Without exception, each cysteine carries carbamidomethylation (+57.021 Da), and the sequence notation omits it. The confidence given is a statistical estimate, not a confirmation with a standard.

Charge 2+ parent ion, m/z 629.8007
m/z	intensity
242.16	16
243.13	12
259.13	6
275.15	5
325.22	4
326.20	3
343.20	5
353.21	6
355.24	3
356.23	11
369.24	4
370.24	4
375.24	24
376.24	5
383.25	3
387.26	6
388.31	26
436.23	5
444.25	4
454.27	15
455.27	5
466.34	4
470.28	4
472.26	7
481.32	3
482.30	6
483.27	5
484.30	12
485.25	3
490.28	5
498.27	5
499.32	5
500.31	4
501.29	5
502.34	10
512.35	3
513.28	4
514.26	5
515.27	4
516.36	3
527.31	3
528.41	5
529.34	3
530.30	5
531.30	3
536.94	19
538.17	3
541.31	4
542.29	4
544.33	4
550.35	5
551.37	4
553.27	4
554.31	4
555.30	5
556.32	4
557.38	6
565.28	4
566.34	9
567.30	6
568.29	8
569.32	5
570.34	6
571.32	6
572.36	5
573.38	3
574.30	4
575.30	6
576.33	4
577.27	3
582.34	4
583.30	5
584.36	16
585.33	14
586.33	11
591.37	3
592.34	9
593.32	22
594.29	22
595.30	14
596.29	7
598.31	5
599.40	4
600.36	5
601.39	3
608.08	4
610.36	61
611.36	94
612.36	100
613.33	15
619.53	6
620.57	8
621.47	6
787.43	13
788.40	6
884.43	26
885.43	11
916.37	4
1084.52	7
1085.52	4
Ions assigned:
375.24,y3 +AER
490.28,y4 +D
591.37,y5 +T
787.43,y7 +PV
916.37,y8 +E
536.94,y9^2+ +R
343.20,b3 +GER
884.43,b8
1084.52,b10 +AE
574.30,y5-17
592.34,y10-18^2+
325.22,b3-18
454.27,b4-18
444.25,a4
376.24,y3 isotope
788.40,y7 isotope
885.43,b8 isotope
1085.52,b10 isotope
ID: GEREPVTDAER 99%
Calculated monoisotopic mass: 1257.5949 Da; Precursor error: -6.4 ppm; Explained intensity: 18%; Bond coverage: 7 of 10; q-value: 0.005; Neutral mass: 1257.587 Da; Order not fixed by the main ion series: G1-E2, P5-V6, A9-E10

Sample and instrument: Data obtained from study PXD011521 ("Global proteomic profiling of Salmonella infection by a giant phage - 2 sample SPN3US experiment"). The digesting enzyme was trypsin. Spectrometer: LTQ Orbitrap Velos. Fragment masses are of low resolution, good to about 0.5 m/z.